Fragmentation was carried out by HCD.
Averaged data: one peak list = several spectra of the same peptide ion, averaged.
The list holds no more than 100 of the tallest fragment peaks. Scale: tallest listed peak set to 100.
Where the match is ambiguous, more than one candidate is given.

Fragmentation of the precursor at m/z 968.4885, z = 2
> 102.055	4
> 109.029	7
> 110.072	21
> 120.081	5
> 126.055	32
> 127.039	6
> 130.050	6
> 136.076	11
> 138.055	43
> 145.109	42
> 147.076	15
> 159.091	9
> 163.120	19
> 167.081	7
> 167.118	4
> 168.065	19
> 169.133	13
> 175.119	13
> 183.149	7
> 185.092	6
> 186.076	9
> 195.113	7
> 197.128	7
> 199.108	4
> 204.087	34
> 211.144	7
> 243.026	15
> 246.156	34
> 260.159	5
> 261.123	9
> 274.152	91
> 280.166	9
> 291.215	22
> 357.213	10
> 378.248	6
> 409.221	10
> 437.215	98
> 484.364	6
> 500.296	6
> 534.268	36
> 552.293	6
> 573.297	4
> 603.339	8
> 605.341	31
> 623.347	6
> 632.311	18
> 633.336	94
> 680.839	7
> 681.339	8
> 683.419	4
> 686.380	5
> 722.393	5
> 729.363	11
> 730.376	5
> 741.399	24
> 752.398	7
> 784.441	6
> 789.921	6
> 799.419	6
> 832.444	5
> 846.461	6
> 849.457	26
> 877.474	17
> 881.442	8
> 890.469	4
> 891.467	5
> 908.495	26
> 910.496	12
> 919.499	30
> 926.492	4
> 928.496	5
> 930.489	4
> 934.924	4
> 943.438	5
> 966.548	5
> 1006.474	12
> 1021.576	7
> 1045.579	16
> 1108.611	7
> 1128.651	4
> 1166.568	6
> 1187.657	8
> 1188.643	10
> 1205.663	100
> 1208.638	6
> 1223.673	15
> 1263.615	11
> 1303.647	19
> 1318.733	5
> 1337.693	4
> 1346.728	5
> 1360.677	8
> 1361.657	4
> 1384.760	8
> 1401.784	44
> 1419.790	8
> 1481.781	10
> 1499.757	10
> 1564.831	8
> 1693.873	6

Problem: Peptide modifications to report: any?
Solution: Yes - an iTRAQ 4-plex tag on the N-terminus and phosphorylation on S12.

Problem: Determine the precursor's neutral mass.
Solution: (m/z − 1.00728) × 2 = 1934.962 Da.

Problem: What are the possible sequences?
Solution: [iTRAQ4plex]-EYPVPSLPTRQS[Phospho]PLQ (probable)

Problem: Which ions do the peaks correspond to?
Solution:
102.055: Imm-E
130.050: y1-NH3
136.076: Imm-Y
145.109: cleaved tag
147.076: y1
167.081: PS-H2O internal
169.133: PV-CO internal
183.149: LP-CO internal
185.092: PS internal
197.128: PV internal
199.108: PT internal
211.144: LP internal
246.156: a1
260.159: y2
261.123: YP internal
274.152: b1
357.213: y3
409.221: a2
437.215: b2
534.268: b3
603.339: y11-H3PO4 2+
605.341: a4
633.336: b4
741.399: b12-H3PO4 2+
789.921: b13-H3PO4 2+
799.419: b6-H2O
846.461: b14-H3PO4 2+
908.495: y8-H3PO4
919.499: prec-H3PO4 2+
1006.474: y8
1021.576: y9-H3PO4
1108.611: y10-H3PO4
1205.663: y11-H3PO4
1303.647: y11
1401.784: y13-H3PO4
1481.781: b12-H3PO4
1499.757: y13
1564.831: y14-H3PO4